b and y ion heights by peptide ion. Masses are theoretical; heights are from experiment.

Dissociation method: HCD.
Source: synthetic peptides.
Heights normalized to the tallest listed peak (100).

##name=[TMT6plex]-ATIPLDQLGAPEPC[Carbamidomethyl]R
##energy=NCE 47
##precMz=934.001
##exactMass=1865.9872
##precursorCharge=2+
m/z, RelativeIntensity, Ion
175.119, 28, y1
301.207, 100, b1
335.150, 4, y2
402.255, 100, b2
432.202, 40, y3
515.339, 24, b3
658.298, 6, y5
725.476, 2, b5
729.335, 2, y6
786.356, 4, y7
840.503, 4, b6
899.440, 2, y8
968.561, 1, b7
1027.499, 6, y9
1142.526, 1, y10
1352.663, 2, y12

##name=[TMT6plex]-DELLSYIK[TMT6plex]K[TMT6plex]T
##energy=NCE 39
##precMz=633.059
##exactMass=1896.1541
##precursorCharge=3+
m/z, RelativeIntensity, Ion
345.197, 82, b1
417.794, 14, y3(2+)
474.240, 100, b2
474.336, 15, y4(2+)
477.323, 51, y2
555.868, 22, y5(2+)
587.324, 94, b3
599.384, 95, y6(2+)
655.926, 27, y7(2+)
700.408, 62, b4
710.926, 33, b8(2+)
712.468, 31, y8(2+)
776.989, 33, y9(2+)
787.440, 43, b5
947.665, 11, y4
950.503, 21, b6
1063.587, 21, b7
1110.729, 5, y5
1197.761, 17, y6
1310.845, 3, y7

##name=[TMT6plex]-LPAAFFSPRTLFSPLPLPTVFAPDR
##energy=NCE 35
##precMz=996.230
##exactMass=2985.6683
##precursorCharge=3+
m/z, RelativeIntensity, Ion
175.119, 29, y1
343.254, 69, b1
387.199, 8, y3
451.740, 3, y8(2+)
458.236, 3, y4
511.344, 3, b3
582.381, 5, b4
605.304, 5, y5
608.856, 3, b9(2+)
704.373, 3, y6
729.450, 5, b5
789.456, 3, b12(2+)
805.420, 2, y7
832.972, 5, b13(2+)
876.518, 5, b6
902.473, 15, y8
938.040, 15, b15(2+)
963.550, 8, b7
986.567, 6, b16(2+)
1012.570, 5, y18(2+)
1015.557, 2, y9
1043.109, 10, b17(2+)
1056.086, 3, y19(2+)
1112.610, 18, y10
1129.620, 3, y20(2+)
1142.159, 2, b19(2+)
1191.693, 2, b20(2+)
1203.154, 5, y21(2+)
1225.694, 2, y11
1238.673, 3, y22(2+)
1265.227, 2, b21(2+)
1274.192, 3, y23(2+)
1322.718, 100, y24(2+)
1406.786, 3, b24(2+)
1409.779, 5, y13
1556.847, 3, y14
1669.931, 2, y15
1770.979, 2, y16

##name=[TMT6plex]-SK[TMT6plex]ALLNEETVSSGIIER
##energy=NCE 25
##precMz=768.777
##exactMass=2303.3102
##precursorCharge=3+
m/z, RelativeIntensity, Ion
175.119, 33, y1
429.794, 33, b4(2+)
486.336, 33, b5(2+)
543.358, 33, b6(2+)
607.879, 67, b7(2+)
672.400, 100, b8(2+)
722.924, 67, b9(2+)
761.415, 67, y7
772.458, 67, b10(2+)
860.484, 33, y8
961.531, 67, y9

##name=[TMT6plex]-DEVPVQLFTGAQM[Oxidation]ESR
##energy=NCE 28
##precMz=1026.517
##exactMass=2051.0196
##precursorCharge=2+
m/z, RelativeIntensity, Ion
175.119, 4, y1
262.151, 12, y2
345.197, 18, b1
391.194, 2, y3
474.240, 50, b2
538.229, 1, y4
573.308, 100, b3
666.288, 1, y5
670.361, 3, b4
740.367, 2, y13(2+)
769.429, 9, b5
789.901, 1, y14(2+)
794.346, 3, y7
895.394, 3, y8
897.488, 9, b6
1010.572, 8, b7
1042.462, 6, y9
1155.546, 3, y10
1157.640, 4, b8
1258.688, 2, b9
1283.605, 2, y11
1479.726, 16, y13
1514.805, 2, b12
1578.794, 1, y14

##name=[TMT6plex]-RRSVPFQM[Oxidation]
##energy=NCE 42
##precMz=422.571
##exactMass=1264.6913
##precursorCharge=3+
m/z, RelativeIntensity, Ion
166.053, 89, y1
271.690, 29, b2(2+)
315.206, 37, b3(2+)
364.740, 47, b4(2+)
386.271, 18, b1
413.266, 100, b5(2+)
486.801, 84, b6(2+)
550.830, 13, b7(2+)
728.473, 5, b4
825.526, 5, b5

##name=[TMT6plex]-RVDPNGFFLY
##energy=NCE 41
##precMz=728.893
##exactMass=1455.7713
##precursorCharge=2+
m/z, RelativeIntensity, Ion
182.081, 14, y1
295.165, 9, y2
386.271, 14, b1
406.235, 6, b5(2+)
434.746, 21, b6(2+)
485.340, 5, b2
508.280, 14, b7(2+)
581.814, 5, b8(2+)
600.367, 100, b3
697.419, 2, b4
811.462, 3, b5
868.484, 15, b6
1015.552, 8, b7
1162.621, 2, b8

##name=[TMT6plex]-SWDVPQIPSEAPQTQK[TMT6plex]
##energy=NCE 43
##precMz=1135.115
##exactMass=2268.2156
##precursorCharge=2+
m/z, RelativeIntensity, Ion
317.202, 17, b1
376.276, 12, y1
503.282, 7, b2
504.334, 6, y2
605.382, 8, y3
618.308, 100, b3
717.377, 15, b4
733.441, 1, y4
814.430, 2, b5
830.493, 15, y5
901.530, 3, y6
942.488, 6, b6
1214.658, 3, y9